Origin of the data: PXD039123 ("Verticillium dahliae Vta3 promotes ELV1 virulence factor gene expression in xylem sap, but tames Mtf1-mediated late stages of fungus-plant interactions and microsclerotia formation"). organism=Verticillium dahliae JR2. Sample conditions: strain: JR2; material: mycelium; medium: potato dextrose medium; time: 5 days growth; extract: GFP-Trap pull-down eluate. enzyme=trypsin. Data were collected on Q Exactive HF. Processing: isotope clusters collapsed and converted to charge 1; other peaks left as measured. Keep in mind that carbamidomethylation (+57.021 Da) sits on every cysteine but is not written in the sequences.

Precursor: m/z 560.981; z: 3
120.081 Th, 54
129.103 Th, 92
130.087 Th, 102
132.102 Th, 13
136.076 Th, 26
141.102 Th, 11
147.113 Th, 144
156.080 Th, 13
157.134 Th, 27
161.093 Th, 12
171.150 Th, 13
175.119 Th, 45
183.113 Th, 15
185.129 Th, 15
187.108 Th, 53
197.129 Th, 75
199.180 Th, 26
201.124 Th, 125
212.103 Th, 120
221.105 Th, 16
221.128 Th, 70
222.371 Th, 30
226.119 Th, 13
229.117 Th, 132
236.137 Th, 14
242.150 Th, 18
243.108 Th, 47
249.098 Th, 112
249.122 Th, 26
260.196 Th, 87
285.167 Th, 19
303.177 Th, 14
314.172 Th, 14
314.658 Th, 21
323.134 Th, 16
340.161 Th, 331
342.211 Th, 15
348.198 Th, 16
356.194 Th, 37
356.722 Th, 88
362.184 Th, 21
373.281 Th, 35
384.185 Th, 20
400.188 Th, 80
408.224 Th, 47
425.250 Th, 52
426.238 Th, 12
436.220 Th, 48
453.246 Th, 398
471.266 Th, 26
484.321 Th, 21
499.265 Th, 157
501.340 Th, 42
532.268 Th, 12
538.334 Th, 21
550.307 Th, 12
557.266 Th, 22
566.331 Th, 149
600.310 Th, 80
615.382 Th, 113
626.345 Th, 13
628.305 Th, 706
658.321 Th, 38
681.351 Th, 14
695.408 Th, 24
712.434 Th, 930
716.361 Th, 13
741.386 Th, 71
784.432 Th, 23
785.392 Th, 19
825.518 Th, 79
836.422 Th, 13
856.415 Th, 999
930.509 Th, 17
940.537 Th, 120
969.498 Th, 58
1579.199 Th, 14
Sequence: AGRDVEIDLPNQLIK - 0.99
Modifications: none
Monoisotopic mass: 1679.9206 Da
Explained intensity: 82%
Bond coverage: 12 of 14
Residues the ladder does not order: A1-R3
Labelled peaks: y1-18 = 129.10 | y1-17 = 130.09 | y1 = 147.11 | internal VE-28 = 201.12 | internal PN = 212.10 | internal VE = 229.12 | internal QL = 242.15 | internal NQ = 243.11 | y2 = 260.20 | b3 = 285.17 | b6^2 = 314.66 | internal PNQ = 340.16 | internal NQL = 356.19 | y6^2 = 356.72 | y3 = 373.28 | b4 = 400.19 | internal LPNQ = 453.25 | a5 = 471.27 | y4-17 = 484.32 | b5 = 499.27 | y4 = 501.34 | internal PNQLI = 566.33 | a6 = 600.31 | y5 = 615.38 | b6 = 628.31 | y6-17 = 695.41 | y6 = 712.43 | b7 = 741.39 | y7 = 825.52 | b8 = 856.42 | y8 = 940.54 | b9 = 969.50